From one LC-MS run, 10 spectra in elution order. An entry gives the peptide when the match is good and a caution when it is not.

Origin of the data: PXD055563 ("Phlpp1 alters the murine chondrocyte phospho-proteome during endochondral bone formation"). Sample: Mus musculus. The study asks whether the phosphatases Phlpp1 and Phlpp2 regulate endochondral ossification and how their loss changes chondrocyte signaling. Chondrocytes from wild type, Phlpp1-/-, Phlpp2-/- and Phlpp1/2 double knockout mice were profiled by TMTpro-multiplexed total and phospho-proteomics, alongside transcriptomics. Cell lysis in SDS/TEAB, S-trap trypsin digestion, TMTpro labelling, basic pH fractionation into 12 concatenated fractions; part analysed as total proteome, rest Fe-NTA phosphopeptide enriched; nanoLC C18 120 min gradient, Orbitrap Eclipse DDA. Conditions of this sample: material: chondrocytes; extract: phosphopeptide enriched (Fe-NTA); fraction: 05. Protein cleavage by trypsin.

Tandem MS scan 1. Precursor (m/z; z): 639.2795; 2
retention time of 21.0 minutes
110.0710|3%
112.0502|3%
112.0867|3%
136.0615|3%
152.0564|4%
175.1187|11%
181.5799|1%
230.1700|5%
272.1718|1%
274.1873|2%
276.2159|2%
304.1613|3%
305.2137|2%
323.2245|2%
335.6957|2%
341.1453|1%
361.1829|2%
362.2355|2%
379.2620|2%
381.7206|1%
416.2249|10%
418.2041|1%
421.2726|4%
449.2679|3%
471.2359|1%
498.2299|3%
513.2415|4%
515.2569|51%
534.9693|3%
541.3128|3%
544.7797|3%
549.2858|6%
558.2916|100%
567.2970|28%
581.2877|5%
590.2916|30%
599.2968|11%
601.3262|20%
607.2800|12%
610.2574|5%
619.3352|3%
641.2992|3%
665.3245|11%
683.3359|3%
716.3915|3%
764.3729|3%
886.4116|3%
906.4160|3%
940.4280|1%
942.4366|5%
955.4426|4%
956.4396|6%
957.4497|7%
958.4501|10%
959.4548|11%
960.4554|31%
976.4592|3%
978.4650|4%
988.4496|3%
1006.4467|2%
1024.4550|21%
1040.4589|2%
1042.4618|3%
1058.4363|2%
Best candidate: [+304.2071]-GSM[+15.9949]S[+79.9663]PGGER (prob. 99%)
Calculated monoisotopic mass: 1276.5444 Da; Organism: Mus musculus
Interpreted peaks: 112.0867 [immonium R-NH3] | 175.1187 [y1+] | 304.1613 [y2+] | 305.2137 [cleaved tag] | 341.1453 [int. PGGE] | 361.1829 [y3+] | 362.2355 [b1+] | 418.2041 [y4+] | 421.2726 [a2+] | 449.2679 [b2+] | 498.2299 [y5-NH3+] | 515.2569 [y5+] | 590.2916 [prec-H3PO4++] | 607.2800 [prec-CH4SO++] | 665.3245 [b4-H3PO4+]

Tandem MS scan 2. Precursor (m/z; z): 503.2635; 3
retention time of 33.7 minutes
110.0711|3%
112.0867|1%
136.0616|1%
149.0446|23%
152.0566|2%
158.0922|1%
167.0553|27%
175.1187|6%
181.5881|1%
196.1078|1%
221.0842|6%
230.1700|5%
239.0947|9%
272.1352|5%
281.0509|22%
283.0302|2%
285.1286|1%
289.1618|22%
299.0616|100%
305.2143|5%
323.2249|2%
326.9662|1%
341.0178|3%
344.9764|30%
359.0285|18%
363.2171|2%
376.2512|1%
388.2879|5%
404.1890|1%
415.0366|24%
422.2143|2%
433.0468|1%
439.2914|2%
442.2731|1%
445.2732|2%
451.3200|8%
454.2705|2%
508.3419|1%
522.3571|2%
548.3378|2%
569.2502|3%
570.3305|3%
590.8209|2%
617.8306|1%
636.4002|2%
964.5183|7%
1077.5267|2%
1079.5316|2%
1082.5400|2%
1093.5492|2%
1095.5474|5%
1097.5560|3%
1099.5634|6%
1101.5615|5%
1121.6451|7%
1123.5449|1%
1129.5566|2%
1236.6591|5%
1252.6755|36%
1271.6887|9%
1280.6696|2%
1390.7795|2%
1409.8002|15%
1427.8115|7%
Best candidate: [+304.2071]-AS[+79.9663]K[+304.2071]EDNR (prob. 90%)
Calculated monoisotopic mass: 1506.7689 Da; Organism: Mus musculus
Interpreted peaks: 112.0867 [immonium R-NH3] | 158.0922 [y1-NH3+] | 175.1187 [y1+] | 272.1352 [y2-NH3+] | 289.1618 [y2+] | 305.2143 [cleaved tag] | 376.2512 [b1+] | 404.1890 [y3+] | 439.2914 [b3-H3PO4++] | 445.2732 [b2-H3PO4+] | 1121.6451 [b5-H3PO4+]

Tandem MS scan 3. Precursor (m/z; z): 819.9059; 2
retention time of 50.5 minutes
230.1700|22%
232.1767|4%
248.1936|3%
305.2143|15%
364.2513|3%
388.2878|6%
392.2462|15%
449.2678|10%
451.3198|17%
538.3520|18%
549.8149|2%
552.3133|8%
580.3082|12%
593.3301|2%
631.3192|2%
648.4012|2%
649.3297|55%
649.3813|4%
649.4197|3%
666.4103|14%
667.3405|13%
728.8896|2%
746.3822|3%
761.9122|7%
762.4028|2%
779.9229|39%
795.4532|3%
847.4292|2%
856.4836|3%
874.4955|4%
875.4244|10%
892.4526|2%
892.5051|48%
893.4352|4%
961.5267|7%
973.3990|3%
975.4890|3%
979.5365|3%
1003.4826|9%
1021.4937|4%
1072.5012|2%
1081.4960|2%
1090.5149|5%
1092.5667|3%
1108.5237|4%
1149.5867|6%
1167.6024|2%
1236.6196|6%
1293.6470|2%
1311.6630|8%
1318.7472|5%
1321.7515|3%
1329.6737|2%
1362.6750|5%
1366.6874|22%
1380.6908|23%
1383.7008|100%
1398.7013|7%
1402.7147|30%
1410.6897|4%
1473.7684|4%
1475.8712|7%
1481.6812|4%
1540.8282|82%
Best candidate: [+304.2071]-SGMS[+79.9663]PEQSK[+304.2071] (prob. 99%)
Calculated monoisotopic mass: 1637.7981 Da; Organism: Mus musculus
Interpreted peaks: 305.2143 [cleaved tag] | 364.2513 [a1+] | 392.2462 [b1+] | 449.2678 [b2+] | 451.3198 [y1+] | 538.3520 [y2+] | 552.3133 [a3+] | 580.3082 [b3+] | 648.4012 [y3-H2O+] | 649.3297 [b4-H3PO4+] | 649.3813 [y3-NH3+] | 666.4103 [y3+] | 746.3822 [b5-H3PO4+] | 795.4532 [y4+] | 874.4955 [y5-H2O+] | 875.4244 [b6-H3PO4+] | 892.5051 [y5+] | 961.5267 [y6-H3PO4+] | 973.3990 [b6+] | 1003.4826 [b7-H3PO4+] | 1090.5149 [b8-H3PO4+] | 1092.5667 [y7-H3PO4+] | 1149.5867 [y8-H3PO4+]

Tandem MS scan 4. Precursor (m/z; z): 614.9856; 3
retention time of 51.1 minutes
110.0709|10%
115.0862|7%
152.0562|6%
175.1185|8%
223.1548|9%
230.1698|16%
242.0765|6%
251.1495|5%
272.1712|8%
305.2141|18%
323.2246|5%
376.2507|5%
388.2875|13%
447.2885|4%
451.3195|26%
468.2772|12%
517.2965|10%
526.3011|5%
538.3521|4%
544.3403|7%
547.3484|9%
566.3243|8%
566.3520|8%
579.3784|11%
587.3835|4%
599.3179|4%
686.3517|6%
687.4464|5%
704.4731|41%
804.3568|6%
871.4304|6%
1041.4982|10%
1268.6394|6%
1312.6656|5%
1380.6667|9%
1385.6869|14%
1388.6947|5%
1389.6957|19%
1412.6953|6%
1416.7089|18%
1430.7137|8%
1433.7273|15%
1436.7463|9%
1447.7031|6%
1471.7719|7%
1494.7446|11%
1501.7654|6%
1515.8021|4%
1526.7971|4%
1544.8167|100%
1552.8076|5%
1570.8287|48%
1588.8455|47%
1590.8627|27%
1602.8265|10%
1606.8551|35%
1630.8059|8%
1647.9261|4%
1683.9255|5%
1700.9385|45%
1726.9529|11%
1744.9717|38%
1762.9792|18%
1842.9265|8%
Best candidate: [+304.2071]-YMSGQTS[+79.9663]PRK[+304.2071] (prob. 85%)
Calculated monoisotopic mass: 1841.9356 Da; Organism: Mus musculus
Interpreted peaks: 305.2141 [cleaved tag] | 451.3195 [y1+] | 468.2772 [b1+] | 599.3179 [b2+] | 686.3517 [b3+] | 687.4464 [y3-NH3+] | 704.4731 [y3+] | 871.4304 [b5+] | 1041.4982 [b7-H3PO4+]

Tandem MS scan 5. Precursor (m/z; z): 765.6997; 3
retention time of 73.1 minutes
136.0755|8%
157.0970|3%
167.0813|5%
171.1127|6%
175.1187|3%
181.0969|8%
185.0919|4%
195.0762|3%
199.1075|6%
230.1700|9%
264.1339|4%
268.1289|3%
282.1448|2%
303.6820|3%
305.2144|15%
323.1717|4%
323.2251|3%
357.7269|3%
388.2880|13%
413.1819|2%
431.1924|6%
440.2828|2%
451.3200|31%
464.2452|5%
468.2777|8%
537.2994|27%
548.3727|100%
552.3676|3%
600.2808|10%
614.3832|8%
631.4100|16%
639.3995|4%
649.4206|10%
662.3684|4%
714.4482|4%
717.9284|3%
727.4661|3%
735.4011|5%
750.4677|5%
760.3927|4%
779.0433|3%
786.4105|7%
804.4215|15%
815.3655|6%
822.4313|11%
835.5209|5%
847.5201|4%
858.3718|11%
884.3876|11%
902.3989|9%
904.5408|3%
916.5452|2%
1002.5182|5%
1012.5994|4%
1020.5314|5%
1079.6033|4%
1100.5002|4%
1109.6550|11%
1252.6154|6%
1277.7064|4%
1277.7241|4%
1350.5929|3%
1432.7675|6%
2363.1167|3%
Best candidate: [+304.2071]-YS[+79.9663]PTSPTYS[+79.9663]PTTPK[+304.2071] (prob. 98%)
Calculated monoisotopic mass: 2294.0770 Da; Organism: Mus musculus
Interpreted peaks: 136.0755 [immonium Y] | 157.0970 [int. SP-CO] | 167.0813 [int. SP-H2O] | 171.1127 [int. PT-CO] | 181.0969 [int. PT-H2O] | 185.0919 [int. SP] | 199.1075 [int. PT] | 305.2144 [cleaved tag] | 440.2828 [a1+] | 451.3200 [y1+] | 468.2777 [b1+] | 537.2994 [b2-H3PO4+] | 548.3727 [y2+] | 631.4100 [y3-H2O+] | 649.4206 [y3+] | 735.4011 [b4-H3PO4+] | 750.4677 [y4+] | 815.3655 [b4-H2O+] | 822.4313 [b5-H3PO4+] | 847.5201 [y5+] | 902.3989 [b5-H2O+] | 916.5452 [y6-H3PO4+] | 1020.5314 [b7-H3PO4+] | 1079.6033 [y7-H3PO4+] | 1100.5002 [b7-H2O+] | 1277.7064 [y9-H3PO4+] | 1350.5929 [b9-H3PO4+]

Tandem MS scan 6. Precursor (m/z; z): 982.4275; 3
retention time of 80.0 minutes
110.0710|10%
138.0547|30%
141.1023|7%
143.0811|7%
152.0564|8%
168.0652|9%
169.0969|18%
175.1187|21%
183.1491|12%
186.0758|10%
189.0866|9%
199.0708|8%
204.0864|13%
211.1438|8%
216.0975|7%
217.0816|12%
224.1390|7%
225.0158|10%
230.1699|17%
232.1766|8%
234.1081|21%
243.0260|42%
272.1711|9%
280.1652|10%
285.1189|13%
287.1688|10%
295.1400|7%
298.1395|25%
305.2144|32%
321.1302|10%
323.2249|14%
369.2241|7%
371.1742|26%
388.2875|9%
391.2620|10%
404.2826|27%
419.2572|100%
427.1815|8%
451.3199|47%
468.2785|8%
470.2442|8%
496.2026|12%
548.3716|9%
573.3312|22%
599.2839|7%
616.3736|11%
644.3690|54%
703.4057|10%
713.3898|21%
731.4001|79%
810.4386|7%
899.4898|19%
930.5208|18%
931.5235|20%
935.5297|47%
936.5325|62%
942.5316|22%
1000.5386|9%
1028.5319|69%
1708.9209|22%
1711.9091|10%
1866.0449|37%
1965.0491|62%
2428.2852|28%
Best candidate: [+304.2071]-NPGASPAEPLC[+57.0215]VENDSSSLEDAS[+79.9663]TN (prob. 40%); [+304.2071]-NPGASPAEPLC[+57.0215]VENDSSS[+79.9663]LEDASTN (prob. 20%); [+304.2071]-NPGASPAEPLC[+57.0215]VENDS[+79.9663]SSLEDASTN (prob. 15%); [+304.2071]-NPGASPAEPLC[+57.0215]VENDSS[+79.9663]SLEDASTN (prob. 15%)
Same sequence; the site is what is uncertain.
Organism: Mus musculus
Interpreted peaks under the best match: 216.0975 [y2-H2O+] | 217.0816 [y2-NH3+] | 234.1081 [y2+] | 298.1395 [int. PAE] | 305.2144 [cleaved tag] | 371.1742 [int. PLC[+57.0215]] | 391.2620 [a1+] | 419.2572 [b1+] | 470.2442 [int. PLC[+57.0215]V] | 573.3312 [b3+] | 599.2839 [int. PLC[+57.0215]VE] | 616.3736 [a4+] | 644.3690 [b4+] | 703.4057 [a5+] | 713.3898 [b5-H2O+] | 731.4001 [b5+] | 810.4386 [b6-H2O+] | 899.4898 [b7+] | 1000.5386 [a8+] | 1028.5319 [b8+]

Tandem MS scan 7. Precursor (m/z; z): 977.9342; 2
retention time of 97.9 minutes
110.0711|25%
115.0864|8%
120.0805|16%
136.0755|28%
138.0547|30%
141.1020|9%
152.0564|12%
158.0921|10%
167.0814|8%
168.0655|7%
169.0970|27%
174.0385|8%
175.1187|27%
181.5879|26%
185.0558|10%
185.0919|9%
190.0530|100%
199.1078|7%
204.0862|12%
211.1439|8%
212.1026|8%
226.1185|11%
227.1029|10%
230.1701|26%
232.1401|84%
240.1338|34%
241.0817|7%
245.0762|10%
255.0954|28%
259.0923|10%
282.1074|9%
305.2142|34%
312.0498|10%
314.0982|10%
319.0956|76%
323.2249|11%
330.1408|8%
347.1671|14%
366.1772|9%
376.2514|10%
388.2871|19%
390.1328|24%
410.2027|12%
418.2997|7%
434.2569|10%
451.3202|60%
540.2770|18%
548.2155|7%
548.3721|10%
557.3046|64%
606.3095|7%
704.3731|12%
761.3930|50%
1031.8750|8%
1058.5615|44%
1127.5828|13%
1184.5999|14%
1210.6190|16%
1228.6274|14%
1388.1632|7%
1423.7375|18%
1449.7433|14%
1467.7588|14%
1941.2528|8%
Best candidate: [+42.0106]-M[+15.9949]EAPAATS[+79.9663]PSIGFPIDGR (prob. 95%)
Calculated monoisotopic mass: 1953.8543 Da; Organism: Mus musculus
Interpreted peaks: 120.0805 [immonium F] | 141.1020 [int. AP-CO] | 158.0921 [y1-NH3+] | 167.0814 [int. PS-H2O] | 169.0970 [int. AP] | 175.1187 [y1+] | 185.0919 [int. PS] | 190.0530 [b1+] | 211.1439 [int. PI] | 232.1401 [y2+] | 240.1338 [int. APA] | 255.0954 [b2-CH4SO+] | 319.0956 [b2+] | 330.1408 [y3-NH3+] | 347.1671 [y3+] | 390.1328 [b3+] | 540.2770 [y5-NH3+] | 557.3046 [y5+] | 704.3731 [y6+] | 761.3930 [y7+] | 1058.5615 [y10+] | 1127.5828 [y11-H3PO4+] | 1228.6274 [y12-H3PO4+] | 1467.7588 [y15-H3PO4+]

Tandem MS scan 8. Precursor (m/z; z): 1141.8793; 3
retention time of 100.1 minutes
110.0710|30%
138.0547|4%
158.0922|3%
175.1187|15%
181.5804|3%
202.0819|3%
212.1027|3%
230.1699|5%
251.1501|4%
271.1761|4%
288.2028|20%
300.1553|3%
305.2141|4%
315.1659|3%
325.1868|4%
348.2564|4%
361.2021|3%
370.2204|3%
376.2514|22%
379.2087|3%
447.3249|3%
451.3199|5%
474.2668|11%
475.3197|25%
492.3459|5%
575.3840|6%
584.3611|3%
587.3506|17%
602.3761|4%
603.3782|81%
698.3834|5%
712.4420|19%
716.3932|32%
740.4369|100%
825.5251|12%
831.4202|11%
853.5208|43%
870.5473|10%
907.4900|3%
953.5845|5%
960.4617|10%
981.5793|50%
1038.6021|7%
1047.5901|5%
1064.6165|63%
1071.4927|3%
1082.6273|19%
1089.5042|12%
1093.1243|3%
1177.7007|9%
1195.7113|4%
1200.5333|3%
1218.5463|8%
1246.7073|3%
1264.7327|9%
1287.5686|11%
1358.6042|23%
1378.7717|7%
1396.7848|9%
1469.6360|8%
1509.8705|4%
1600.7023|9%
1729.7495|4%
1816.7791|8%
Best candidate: [+304.2071]-AVQHLQTISNLSENQAS[+79.9663]EEEDELGELR (prob. 99%)
Calculated monoisotopic mass: 3422.6163 Da; Organism: Mus musculus
Interpreted peaks: 110.0710 [immonium H] | 158.0922 [y1-NH3+] | 175.1187 [y1+] | 202.0819 [int. SN] | 251.1501 [int. HL] | 271.1761 [y2-NH3+] | 288.2028 [y2+] | 300.1553 [int. ELG] | 305.2141 [cleaved tag] | 315.1659 [int. ISN] | 348.2564 [a1+] | 376.2514 [b1+] | 379.2087 [int. QHL] | 447.3249 [a2+] | 474.2668 [y4+] | 475.3197 [b2+] | 575.3840 [a3+] | 587.3506 [y5+] | 603.3782 [b3+] | 698.3834 [y6-H2O+] | 712.4420 [a4+] | 716.3932 [y6+] | 740.4369 [b4+] | 825.5251 [a5+] | 831.4202 [y7+] | 853.5208 [b5+] | 953.5845 [a6+] | 960.4617 [y8+] | 981.5793 [b6+] | 1064.6165 [b7-H2O+] | 1071.4927 [y9-H2O+] | 1082.6273 [b7+] | 1089.5042 [y9+] | 1177.7007 [b8-H2O+] | 1195.7113 [b8+] | 1200.5333 [y10-H2O+] | 1218.5463 [y10+] | 1264.7327 [b9-H2O+] | 1287.5686 [y11-H3PO4+] | 1358.6042 [y12-H3PO4+] | 1378.7717 [b10-H2O+] | 1396.7848 [b10+] | 1509.8705 [b11+] | 1600.7023 [y14-H3PO4+] | 1729.7495 [y15-H3PO4+] | 1816.7791 [y16-H3PO4+]

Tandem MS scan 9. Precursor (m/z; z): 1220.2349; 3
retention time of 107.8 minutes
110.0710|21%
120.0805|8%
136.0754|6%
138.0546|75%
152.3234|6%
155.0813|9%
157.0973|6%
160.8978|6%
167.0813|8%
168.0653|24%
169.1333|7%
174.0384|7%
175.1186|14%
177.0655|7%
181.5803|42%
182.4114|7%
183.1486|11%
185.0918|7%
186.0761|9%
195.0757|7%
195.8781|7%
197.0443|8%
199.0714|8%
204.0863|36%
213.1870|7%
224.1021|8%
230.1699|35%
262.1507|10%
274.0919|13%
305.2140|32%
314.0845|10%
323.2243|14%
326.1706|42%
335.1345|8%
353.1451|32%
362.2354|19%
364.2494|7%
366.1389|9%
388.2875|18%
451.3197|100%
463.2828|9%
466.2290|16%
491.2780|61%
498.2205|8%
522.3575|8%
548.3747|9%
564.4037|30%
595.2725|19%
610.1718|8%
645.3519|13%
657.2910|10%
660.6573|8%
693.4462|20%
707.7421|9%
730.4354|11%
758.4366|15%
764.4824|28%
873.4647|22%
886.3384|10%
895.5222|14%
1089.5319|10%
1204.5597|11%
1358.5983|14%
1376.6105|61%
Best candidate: [+304.2071]-GEPGLDSEDGDPAS[+79.9663]DLEGPSEPLDMAEIK[+304.2071] (prob. 50%); [+304.2071]-GEPGLDSEDGDPASDLEGPS[+79.9663]EPLDMAEIK[+304.2071] (prob. 35%)
Same sequence; the site is what is uncertain.
Organism: Mus musculus
Interpreted peaks under the best match: 305.2140 [cleaved tag] | 326.1706 [int. PLD] | 362.2354 [b1+] | 451.3197 [y1+] | 463.2828 [a2+] | 491.2780 [b2+] | 564.4037 [y2+] | 645.3519 [b4+] | 657.2910 [int. PLDMAE] | 693.4462 [y3+] | 758.4366 [b5+] | 764.4824 [y4+] | 873.4647 [b6+] | 895.5222 [y5+] | 1089.5319 [b8+] | 1204.5597 [b9+] | 1358.5983 [b11-H2O+] | 1376.6105 [b11+]

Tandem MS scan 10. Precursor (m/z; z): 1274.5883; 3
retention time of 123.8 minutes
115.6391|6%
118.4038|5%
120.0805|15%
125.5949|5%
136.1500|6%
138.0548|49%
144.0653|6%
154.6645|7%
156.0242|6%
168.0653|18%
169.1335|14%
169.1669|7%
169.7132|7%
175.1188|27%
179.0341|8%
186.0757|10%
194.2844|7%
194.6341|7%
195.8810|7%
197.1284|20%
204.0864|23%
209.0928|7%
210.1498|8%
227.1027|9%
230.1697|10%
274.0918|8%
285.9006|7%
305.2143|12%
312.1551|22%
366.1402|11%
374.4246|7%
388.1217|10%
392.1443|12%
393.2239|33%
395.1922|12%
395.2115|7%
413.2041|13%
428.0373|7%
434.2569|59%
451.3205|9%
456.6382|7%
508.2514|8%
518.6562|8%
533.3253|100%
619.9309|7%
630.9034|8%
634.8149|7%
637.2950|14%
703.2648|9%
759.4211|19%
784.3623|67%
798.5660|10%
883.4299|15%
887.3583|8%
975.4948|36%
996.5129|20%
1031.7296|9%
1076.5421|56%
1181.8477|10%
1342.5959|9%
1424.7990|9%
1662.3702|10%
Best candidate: [+304.2071]-EVPESETPVDT[+79.9663]NLIELDTNDDDIVFEDFAR (prob. 55%); [+304.2071]-EVPESETPVDTNLIELDT[+79.9663]NDDDIVFEDFAR (prob. 30%); [+304.2071]-EVPESET[+79.9663]PVDTNLIELDTNDDDIVFEDFAR (prob. 5%)
Same sequence; the site is what is uncertain.
Organism: Mus musculus
Interpreted peaks under the best match: 120.0805 [immonium F] | 169.1335 [int. VP-CO] | 175.1188 [y1+] | 197.1284 [int. VP] | 209.0928 [int. PE-H2O] | 227.1027 [int. PE] | 305.2143 [cleaved tag] | 312.1551 [int. PVD] | 392.1443 [int. FED] | 393.2239 [y3+] | 413.2041 [int. VPES] | 434.2569 [b1+] | 508.2514 [y4+] | 533.3253 [b2+] | 637.2950 [y5+] | 759.4211 [b4+] | 784.3623 [y6+] | 883.4299 [y7+] | 975.4948 [b6+] | 996.5129 [y8+] | 1076.5421 [b7+]